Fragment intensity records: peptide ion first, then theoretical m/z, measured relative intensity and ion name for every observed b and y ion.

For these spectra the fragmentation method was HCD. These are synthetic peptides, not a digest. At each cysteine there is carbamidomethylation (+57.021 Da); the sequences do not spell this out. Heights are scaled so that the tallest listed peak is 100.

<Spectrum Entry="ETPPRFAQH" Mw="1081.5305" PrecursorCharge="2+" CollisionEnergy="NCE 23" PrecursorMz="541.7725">
<peak_list>
  <Peak m_z="156.077" relInt="20" ann="y1"/>
  <Peak m_z="231.098" relInt="8" ann="b2"/>
  <Peak m_z="284.135" relInt="1" ann="y2"/>
  <Peak m_z="426.727" relInt="100" ann="y7²⁺"/>
  <Peak m_z="477.251" relInt="12" ann="y8²⁺"/>
  <Peak m_z="755.395" relInt="6" ann="y6"/>
  <Peak m_z="799.410" relInt="2" ann="b7"/>
  <Peak m_z="852.448" relInt="23" ann="y7"/>
  <Peak m_z="927.468" relInt="18" ann="b8"/>
</peak_list>
</Spectrum>

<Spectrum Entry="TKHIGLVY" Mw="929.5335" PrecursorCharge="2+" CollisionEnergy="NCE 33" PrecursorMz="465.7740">
<peak_list>
  <Peak m_z="182.081" relInt="100" ann="y1"/>
  <Peak m_z="230.150" relInt="10" ann="b2"/>
  <Peak m_z="269.161" relInt="5" ann="b5²⁺"/>
  <Peak m_z="281.150" relInt="20" ann="y2"/>
  <Peak m_z="325.703" relInt="17" ann="b6²⁺"/>
  <Peak m_z="367.209" relInt="10" ann="b3"/>
  <Peak m_z="375.237" relInt="7" ann="b7²⁺"/>
  <Peak m_z="480.293" relInt="13" ann="b4"/>
  <Peak m_z="537.314" relInt="22" ann="b5"/>
  <Peak m_z="564.339" relInt="2" ann="y5"/>
  <Peak m_z="650.398" relInt="52" ann="b6"/>
  <Peak m_z="701.398" relInt="3" ann="y6"/>
  <Peak m_z="749.467" relInt="19" ann="b7"/>
</peak_list>
</Spectrum>

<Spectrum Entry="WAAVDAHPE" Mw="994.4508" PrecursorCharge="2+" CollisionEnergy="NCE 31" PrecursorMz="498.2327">
<peak_list>
  <Peak m_z="148.060" relInt="26" ann="y1"/>
  <Peak m_z="245.113" relInt="59" ann="y2"/>
  <Peak m_z="258.124" relInt="57" ann="b2"/>
  <Peak m_z="329.161" relInt="24" ann="b3"/>
  <Peak m_z="382.172" relInt="17" ann="y3"/>
  <Peak m_z="428.229" relInt="4" ann="b4"/>
  <Peak m_z="453.209" relInt="25" ann="y4"/>
  <Peak m_z="568.236" relInt="26" ann="y5"/>
  <Peak m_z="667.305" relInt="34" ann="y6"/>
  <Peak m_z="738.342" relInt="100" ann="y7"/>
  <Peak m_z="751.352" relInt="3" ann="b7"/>
  <Peak m_z="809.379" relInt="71" ann="y8"/>
</peak_list>
</Spectrum>

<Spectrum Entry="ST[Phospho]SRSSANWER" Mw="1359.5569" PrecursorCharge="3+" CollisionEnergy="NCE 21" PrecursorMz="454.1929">
<peak_list>
  <Peak m_z="175.119" relInt="17" ann="y1"/>
  <Peak m_z="245.624" relInt="10" ann="y3²⁺"/>
  <Peak m_z="269.053" relInt="8" ann="b2"/>
  <Peak m_z="302.646" relInt="21" ann="y4²⁺"/>
  <Peak m_z="304.162" relInt="27" ann="y2"/>
  <Peak m_z="338.164" relInt="5" ann="y5²⁺"/>
  <Peak m_z="343.629" relInt="3" ann="b6²⁺"/>
  <Peak m_z="379.147" relInt="6" ann="b7²⁺"/>
  <Peak m_z="425.196" relInt="2" ann="y7²⁺"/>
  <Peak m_z="436.169" relInt="11" ann="b8²⁺"/>
  <Peak m_z="490.241" relInt="64" ann="y3"/>
  <Peak m_z="503.247" relInt="7" ann="y8²⁺"/>
  <Peak m_z="546.763" relInt="100" ann="y9²⁺"/>
  <Peak m_z="604.284" relInt="55" ann="y4"/>
  <Peak m_z="637.270" relInt="7" ann="y10²⁺"/>
  <Peak m_z="675.321" relInt="11" ann="y5"/>
  <Peak m_z="686.250" relInt="3" ann="b6"/>
  <Peak m_z="757.288" relInt="11" ann="b7"/>
  <Peak m_z="849.385" relInt="2" ann="y7"/>
  <Peak m_z="871.331" relInt="9" ann="b8"/>
</peak_list>
</Spectrum>

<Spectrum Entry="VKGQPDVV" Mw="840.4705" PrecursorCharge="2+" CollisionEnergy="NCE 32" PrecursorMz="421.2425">
<peak_list>
  <Peak m_z="118.086" relInt="77" ann="y1"/>
  <Peak m_z="207.129" relInt="1" ann="b4²⁺"/>
  <Peak m_z="217.155" relInt="18" ann="y2"/>
  <Peak m_z="228.171" relInt="18" ann="b2"/>
  <Peak m_z="255.655" relInt="4" ann="b5²⁺"/>
  <Peak m_z="285.192" relInt="2" ann="b3"/>
  <Peak m_z="313.169" relInt="21" ann="b6²⁺"/>
  <Peak m_z="362.703" relInt="2" ann="b7²⁺"/>
  <Peak m_z="413.251" relInt="42" ann="b4"/>
  <Peak m_z="429.234" relInt="14" ann="y4"/>
  <Peak m_z="510.303" relInt="4" ann="b5"/>
  <Peak m_z="625.330" relInt="100" ann="b6"/>
  <Peak m_z="724.399" relInt="22" ann="b7"/>
  <Peak m_z="742.409" relInt="5" ann="y7"/>
</peak_list>
</Spectrum>

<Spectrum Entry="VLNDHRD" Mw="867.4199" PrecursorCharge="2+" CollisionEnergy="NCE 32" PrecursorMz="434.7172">
<peak_list>
  <Peak m_z="134.045" relInt="5" ann="y1"/>
  <Peak m_z="213.160" relInt="8" ann="b2"/>
  <Peak m_z="328.641" relInt="14" ann="y5²⁺"/>
  <Peak m_z="385.183" relInt="23" ann="y6²⁺"/>
  <Peak m_z="427.205" relInt="100" ann="y3"/>
  <Peak m_z="542.232" relInt="14" ann="y4"/>
  <Peak m_z="656.275" relInt="97" ann="y5"/>
  <Peak m_z="769.359" relInt="33" ann="y6"/>
</peak_list>
</Spectrum>

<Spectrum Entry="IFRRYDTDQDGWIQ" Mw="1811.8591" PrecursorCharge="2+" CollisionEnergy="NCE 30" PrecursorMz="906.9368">
<peak_list>
  <Peak m_z="147.076" relInt="6" ann="y1"/>
  <Peak m_z="260.160" relInt="6" ann="y2"/>
  <Peak m_z="534.267" relInt="29" ann="b8²⁺"/>
  <Peak m_z="598.296" relInt="2" ann="b9²⁺"/>
  <Peak m_z="655.810" relInt="100" ann="b10²⁺"/>
  <Peak m_z="684.321" relInt="6" ann="b11²⁺"/>
  <Peak m_z="746.347" relInt="10" ann="y6"/>
  <Peak m_z="776.861" relInt="2" ann="y12²⁺"/>
  <Peak m_z="777.360" relInt="16" ann="b12²⁺"/>
  <Peak m_z="833.902" relInt="12" ann="b13²⁺"/>
  <Peak m_z="851.452" relInt="14" ann="b6"/>
  <Peak m_z="962.421" relInt="2" ann="y8"/>
  <Peak m_z="1067.527" relInt="18" ann="b8"/>
</peak_list>
</Spectrum>

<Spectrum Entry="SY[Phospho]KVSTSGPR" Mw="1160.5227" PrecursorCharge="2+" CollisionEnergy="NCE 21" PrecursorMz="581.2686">
<peak_list>
  <Peak m_z="272.172" relInt="10" ann="y2"/>
  <Peak m_z="329.193" relInt="20" ann="y3"/>
  <Peak m_z="331.069" relInt="46" ann="b2"/>
  <Peak m_z="416.238" relInt="38" ann="y8²⁺"/>
  <Peak m_z="459.164" relInt="63" ann="b3"/>
  <Peak m_z="517.273" relInt="22" ann="y5"/>
  <Peak m_z="537.753" relInt="5" ann="y9²⁺"/>
  <Peak m_z="558.232" relInt="66" ann="b4"/>
  <Peak m_z="604.305" relInt="100" ann="y6"/>
  <Peak m_z="645.264" relInt="13" ann="b5"/>
  <Peak m_z="703.373" relInt="65" ann="y7"/>
  <Peak m_z="746.312" relInt="9" ann="b6"/>
  <Peak m_z="831.468" relInt="25" ann="y8"/>
  <Peak m_z="833.344" relInt="11" ann="b7"/>
</peak_list>
</Spectrum>

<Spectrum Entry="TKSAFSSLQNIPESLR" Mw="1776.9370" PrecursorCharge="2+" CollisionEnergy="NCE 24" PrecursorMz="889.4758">
<peak_list>
  <Peak m_z="175.119" relInt="7" ann="y1"/>
  <Peak m_z="230.150" relInt="18" ann="b2"/>
  <Peak m_z="288.203" relInt="2" ann="y2"/>
  <Peak m_z="317.182" relInt="6" ann="b3"/>
  <Peak m_z="375.235" relInt="7" ann="y3"/>
  <Peak m_z="388.219" relInt="7" ann="b4"/>
  <Peak m_z="504.278" relInt="1" ann="y4"/>
  <Peak m_z="535.287" relInt="12" ann="b5"/>
  <Peak m_z="601.330" relInt="100" ann="y5"/>
  <Peak m_z="622.320" relInt="9" ann="b6"/>
  <Peak m_z="709.352" relInt="6" ann="b7"/>
  <Peak m_z="714.414" relInt="12" ann="y6"/>
  <Peak m_z="774.904" relInt="2" ann="y14²⁺"/>
  <Peak m_z="822.436" relInt="11" ann="b8"/>
  <Peak m_z="828.457" relInt="23" ann="y7"/>
  <Peak m_z="838.952" relInt="2" ann="y15²⁺"/>
  <Peak m_z="950.494" relInt="9" ann="b9"/>
  <Peak m_z="956.516" relInt="27" ann="y8"/>
  <Peak m_z="1064.537" relInt="7" ann="b10"/>
  <Peak m_z="1069.600" relInt="10" ann="y9"/>
  <Peak m_z="1156.632" relInt="18" ann="y10"/>
  <Peak m_z="1177.621" relInt="52" ann="b11"/>
  <Peak m_z="1243.664" relInt="27" ann="y11"/>
  <Peak m_z="1390.733" relInt="13" ann="y12"/>
  <Peak m_z="1403.717" relInt="3" ann="b13"/>
  <Peak m_z="1461.770" relInt="5" ann="y13"/>
  <Peak m_z="1548.802" relInt="15" ann="y14"/>
</peak_list>
</Spectrum>

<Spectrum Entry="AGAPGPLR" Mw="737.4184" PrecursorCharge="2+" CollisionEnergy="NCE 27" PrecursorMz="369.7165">
<peak_list>
  <Peak m_z="129.066" relInt="16" ann="b2"/>
  <Peak m_z="175.119" relInt="4" ann="y1"/>
  <Peak m_z="200.103" relInt="8" ann="b3"/>
  <Peak m_z="270.169" relInt="100" ann="y5²⁺"/>
  <Peak m_z="305.687" relInt="4" ann="y6²⁺"/>
  <Peak m_z="385.256" relInt="12" ann="y3"/>
  <Peak m_z="442.277" relInt="28" ann="y4"/>
  <Peak m_z="539.330" relInt="60" ann="y5"/>
  <Peak m_z="610.367" relInt="3" ann="y6"/>
  <Peak m_z="667.389" relInt="5" ann="y7"/>
</peak_list>
</Spectrum>